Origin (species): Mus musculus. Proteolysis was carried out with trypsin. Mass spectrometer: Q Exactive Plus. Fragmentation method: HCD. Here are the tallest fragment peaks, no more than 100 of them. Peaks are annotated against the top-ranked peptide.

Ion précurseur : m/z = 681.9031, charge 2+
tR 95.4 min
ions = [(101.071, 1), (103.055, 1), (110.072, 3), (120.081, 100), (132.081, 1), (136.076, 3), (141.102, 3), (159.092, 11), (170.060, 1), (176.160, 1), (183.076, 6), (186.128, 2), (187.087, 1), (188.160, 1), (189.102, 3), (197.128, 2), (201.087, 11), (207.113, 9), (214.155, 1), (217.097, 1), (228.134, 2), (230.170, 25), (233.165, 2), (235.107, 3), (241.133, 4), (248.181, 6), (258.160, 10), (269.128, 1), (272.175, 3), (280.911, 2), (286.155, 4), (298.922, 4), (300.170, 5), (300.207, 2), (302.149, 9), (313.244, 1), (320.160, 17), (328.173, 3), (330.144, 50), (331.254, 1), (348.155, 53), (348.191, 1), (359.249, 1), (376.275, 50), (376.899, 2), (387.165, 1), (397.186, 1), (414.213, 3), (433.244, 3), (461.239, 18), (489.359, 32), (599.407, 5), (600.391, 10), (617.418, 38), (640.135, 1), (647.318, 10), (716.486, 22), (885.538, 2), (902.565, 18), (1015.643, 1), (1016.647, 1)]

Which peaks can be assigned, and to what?
y1 +K(tmt) (376.275), y2 +L (489.359), y3 +Q (617.418), y4 +V (716.486), y5 +W (902.565), y6 +I (1015.643), b2 +(ac)-AS (201.087), b3 +F (348.155), b4 +I (461.239), b5 +W (647.318), y1-NH3 (359.249), y3-H2O (599.407), y3-NH3 (600.391), y5-NH3 (885.538), b2-H2O (183.076), b3-H2O (330.144), a3 (320.160), a4 (433.244), SF-CO internal (207.113), SF-H2O internal (217.097), VQ internal (228.134), SF internal (235.107), WV-CO internal (258.160), IW-CO internal (272.175), WV internal (286.155), IW internal (300.170), SFI internal (348.191), WVQ internal (414.213), immonium Q (101.071), immonium F (120.081), immonium W (159.092), cleaved tag (230.170)

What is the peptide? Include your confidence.
  (ac)-ASFIWVQLK(tmt) [near certain, 99%]

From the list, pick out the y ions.
y1, y2, y3, y4, y5 and y6.

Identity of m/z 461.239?
That peak, m/z 461.239, is b4: the first 4 residues (ASFI), charge 1+.

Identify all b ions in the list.
b2, b3, b4 and b5.